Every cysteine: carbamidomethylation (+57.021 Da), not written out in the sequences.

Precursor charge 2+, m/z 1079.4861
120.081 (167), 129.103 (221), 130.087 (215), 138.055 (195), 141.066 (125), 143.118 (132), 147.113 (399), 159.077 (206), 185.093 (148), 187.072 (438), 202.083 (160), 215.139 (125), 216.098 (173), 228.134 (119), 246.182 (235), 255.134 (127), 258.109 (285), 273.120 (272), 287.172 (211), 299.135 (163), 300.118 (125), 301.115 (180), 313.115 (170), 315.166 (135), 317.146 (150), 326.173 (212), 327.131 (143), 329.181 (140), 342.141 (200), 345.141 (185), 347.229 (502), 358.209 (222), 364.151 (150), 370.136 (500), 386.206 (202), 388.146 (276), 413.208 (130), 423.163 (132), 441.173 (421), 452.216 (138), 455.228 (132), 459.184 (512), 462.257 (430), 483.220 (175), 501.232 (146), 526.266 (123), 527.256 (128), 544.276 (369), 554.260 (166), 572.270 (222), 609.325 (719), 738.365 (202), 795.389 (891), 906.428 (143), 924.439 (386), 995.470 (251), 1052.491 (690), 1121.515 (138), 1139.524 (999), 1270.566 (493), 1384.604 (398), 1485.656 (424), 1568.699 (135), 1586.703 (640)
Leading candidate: ADASGGITTNMSGAEGEFDTVK, probability 99%
Modified residues: none | Precursor mass error: +2.1 ppm | Intensity explained: 75% | Cleavages seen: 19 of 21 | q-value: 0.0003 | Species: Treponema denticola | Observed mass: 2156.958 Da | Order not fixed by the main ion series: A1-D2
Ion assignments: {"147.113": "y1 +K", "246.182": "y2 +V", "347.229": "y3 +T", "462.257": "y4 +D", "609.325": "y5 +F", "738.365": "y6 +E", "795.389": "y7 +G", "924.439": "y8 +E", "995.470": "y9 +A", "1052.491": "y10 +G", "1139.524": "y11 +S", "1270.566": "y12 +M", "1384.604": "y13 +N", "1485.656": "y14 +T", "1586.703": "y15 +T", "187.072": "b2 +AD", "258.109": "b3 +A", "345.141": "b4 +S", "459.184": "b6 +GG", "572.270": "b7 +I", "129.103": "y1-H2O", "130.087": "y1-NH3", "906.428": "y8-H2O", "1121.515": "y11-H2O", "1568.699": "y15-H2O", "327.131": "b4-H2O", "441.173": "b6-H2O", "554.260": "b7-H2O", "159.077": "a2", "317.146": "a4", "544.276": "a7", "202.083": "int SGG", "215.139": "int IT", "216.098": "int TN", "228.134": "int GGI", "273.120": "int ASGG", "315.166": "int SGGI", "329.181": "int GGIT", "364.151": "int FDT", "120.081": "imm. F"}

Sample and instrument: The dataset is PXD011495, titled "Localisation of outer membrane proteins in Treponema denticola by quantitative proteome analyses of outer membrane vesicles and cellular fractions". Sample source (organism): Treponema denticola ATCC 35405. Conditions of this sample: strain: ATCC 35405. The enzyme used for digestion was trypsin. Precursors were fragmented using HCD; instrument: Q Exactive.